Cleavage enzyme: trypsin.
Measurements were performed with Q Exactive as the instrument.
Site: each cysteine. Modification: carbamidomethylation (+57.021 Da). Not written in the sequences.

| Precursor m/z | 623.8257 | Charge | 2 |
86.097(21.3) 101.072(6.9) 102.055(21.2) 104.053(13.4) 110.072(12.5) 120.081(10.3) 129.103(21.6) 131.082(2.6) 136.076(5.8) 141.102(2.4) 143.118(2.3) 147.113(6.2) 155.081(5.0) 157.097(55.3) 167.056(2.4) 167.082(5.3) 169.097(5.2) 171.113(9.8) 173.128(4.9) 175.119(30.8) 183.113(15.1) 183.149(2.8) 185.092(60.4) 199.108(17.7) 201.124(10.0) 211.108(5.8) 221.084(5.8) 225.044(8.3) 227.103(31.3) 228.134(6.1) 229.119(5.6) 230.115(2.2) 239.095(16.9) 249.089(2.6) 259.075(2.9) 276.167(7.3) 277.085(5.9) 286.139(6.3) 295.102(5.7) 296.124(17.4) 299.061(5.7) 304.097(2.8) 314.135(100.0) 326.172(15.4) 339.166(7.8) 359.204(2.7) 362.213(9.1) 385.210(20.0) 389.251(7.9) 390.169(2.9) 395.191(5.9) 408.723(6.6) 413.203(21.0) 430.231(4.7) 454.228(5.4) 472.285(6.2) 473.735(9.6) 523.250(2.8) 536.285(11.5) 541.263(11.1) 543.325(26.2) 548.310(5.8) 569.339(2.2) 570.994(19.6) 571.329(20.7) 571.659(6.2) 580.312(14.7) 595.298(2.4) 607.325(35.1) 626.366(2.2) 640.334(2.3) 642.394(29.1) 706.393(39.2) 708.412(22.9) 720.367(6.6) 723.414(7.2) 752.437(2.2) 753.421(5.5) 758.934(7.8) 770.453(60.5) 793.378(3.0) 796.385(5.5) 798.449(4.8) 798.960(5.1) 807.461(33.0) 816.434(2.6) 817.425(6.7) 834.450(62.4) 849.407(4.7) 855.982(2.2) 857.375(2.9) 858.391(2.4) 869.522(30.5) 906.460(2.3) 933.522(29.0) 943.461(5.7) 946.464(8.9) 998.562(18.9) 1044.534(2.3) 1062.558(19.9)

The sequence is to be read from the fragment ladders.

Precursor at m/z 623.8257 and 2+, hence neutral mass 1245.637 Da.

y ladder (C-terminus first), start = water + proton (19.018):
y1 175.119: +156.101 = R
y2 276.167: +101.048 = T
y3 389.251: +113.084 = L/I
y4 536.285: +147.034 = M(+15.99)
y5 607.325: +71.040 = A
y6 706.393: +99.068 = V
y7 834.450: +128.057 = Q
y8 933.522: +99.072 = V
y9 1062.558: +129.036 = E
End of the y ladder to MH+: 184.09 = possibly P + S

b ions: N-terminus first, starting mass one proton (1.007):
b2 185.092: +184.085 = possibly P + S
b3 314.135: +129.043 = E
b4 413.203: +99.068 = V
b5 541.263: +128.060 = Q
b6 640.334: +99.071 = V

Reading, N- to C-terminus: (184.085 Da)EVQVAM[+15.9949]LTR (unresolved stretches are given as masses). Leu and Ile weigh the same, so both are written L.

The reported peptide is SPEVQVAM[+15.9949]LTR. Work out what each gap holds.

SP weighs 184.085, for the gap of 184.085.
Its calculated mass is 1245.639 Da, and the precursor gives 1245.637.

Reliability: 99%
Interpreted peaks: 86.097 immonium L/I, 101.072 immonium Q, 102.055 immonium E, 104.053 immonium M, 143.118 internal VA-CO, 157.097 a2, 167.082 b2-H2O, 171.113 internal VA, 175.119 y1, 185.092 b2, 199.108 internal PE-CO, 201.124 internal EV-CO, 211.108 internal EV-H2O, 227.103 internal PE, 228.134 internal VQ, 229.119 internal EV, 276.167 y2, 286.139 a3, 296.124 b3-H2O, 314.135 b3, 326.172 internal PEV, 385.210 a4, 389.251 y3, 395.191 b4-H2O, 408.723 y7-H2O++, 413.203 b4, 454.228 internal PEVQ, 472.285 y4-CH4SO, 523.250 b5-H2O, 536.285 y4, 541.263 b5, 543.325 y5-CH4SO, 548.310 y10-CH4SO++, 580.312 y10++, 607.325 y5, 640.334 b6, 642.394 y6-CH4SO, 706.393 y6, 770.453 y7-CH4SO, 816.434 y7-H2O, 817.425 y7-NH3, 834.450 y7, 869.522 y8-CH4SO, 933.522 y8, 998.562 y9-CH4SO, 1062.558 y9